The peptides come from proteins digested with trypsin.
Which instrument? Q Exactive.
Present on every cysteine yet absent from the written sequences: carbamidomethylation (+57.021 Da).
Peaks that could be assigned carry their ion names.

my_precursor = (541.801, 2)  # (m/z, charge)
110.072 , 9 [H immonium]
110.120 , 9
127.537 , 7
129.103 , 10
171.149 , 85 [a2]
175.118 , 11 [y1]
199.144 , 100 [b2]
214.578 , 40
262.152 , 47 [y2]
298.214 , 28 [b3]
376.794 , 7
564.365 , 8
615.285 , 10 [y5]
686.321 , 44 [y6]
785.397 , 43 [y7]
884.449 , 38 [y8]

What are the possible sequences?
VVVVATHDSR (prob. 99%)

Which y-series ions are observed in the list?
y1, y2, y5, y6, y7 and y8.

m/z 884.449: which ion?
m/z 884.449 is labelled y8, which refers to the last 8 residues (VVATHDSR), charge 1+.

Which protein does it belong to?
Uncharacterized ABC transporter ATP-binding protein Rv0073 (Rv0073, P9WQK5), residues 195 to 204 (other genes whose proteins hold it: 1).